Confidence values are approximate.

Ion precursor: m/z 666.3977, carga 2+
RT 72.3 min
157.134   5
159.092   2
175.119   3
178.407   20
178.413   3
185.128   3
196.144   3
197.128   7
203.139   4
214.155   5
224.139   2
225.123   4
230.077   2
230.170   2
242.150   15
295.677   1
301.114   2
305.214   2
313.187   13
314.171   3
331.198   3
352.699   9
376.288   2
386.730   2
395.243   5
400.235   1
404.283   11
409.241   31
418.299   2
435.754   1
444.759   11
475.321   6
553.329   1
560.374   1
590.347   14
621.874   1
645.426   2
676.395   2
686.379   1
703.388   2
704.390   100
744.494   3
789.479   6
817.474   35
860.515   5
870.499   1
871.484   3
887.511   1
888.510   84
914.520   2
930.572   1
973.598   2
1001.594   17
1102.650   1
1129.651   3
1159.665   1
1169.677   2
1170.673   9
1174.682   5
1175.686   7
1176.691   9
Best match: (tmtpro)-VADNLAIQLA (almost certain, 99%)
Precursor error: +2.1 ppm
Bonds covered: 8 of 9
Taxon: Homo sapiens
Measured neutral mass: 1330.781 Da
Assignments: [(185.128, "y2-H2O+"), (203.139, "y2+"), (214.155, "IQ-CO internal"), (230.077, "DN internal"), (242.150, "IQ internal"), (301.114, "ADN internal"), (305.214, "tag ion"), (313.187, "y3-H2O+"), (314.171, "y3-NH3+"), (331.198, "y3+"), (376.288, "a1+"), (404.283, "b1+"), (475.321, "b2+"), (590.347, "b3+"), (676.395, "a4+"), (686.379, "b4-H2O+"), (704.390, "b4+"), (789.479, "a5+"), (817.474, "b5+"), (860.515, "a6+"), (870.499, "b6-H2O+"), (871.484, "b6-NH3+"), (888.510, "b6+"), (973.598, "a7+"), (1001.594, "b7+"), (1129.651, "b8+")]

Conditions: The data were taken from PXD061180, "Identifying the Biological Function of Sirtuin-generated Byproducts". Sample species: Homo sapiens. Sample conditions: strain: HCT116; material: cell lysate; extract: soluble fraction after 48-58 °C heat gradient; multiplexed treatments: water control, O-acetyl-ADP-ribose, ADP-ribose, nicotinamide, NAD, AMP (1 mM each). The sample was digested using trypsin. Acquired on Orbitrap Fusion Lumos with HCD.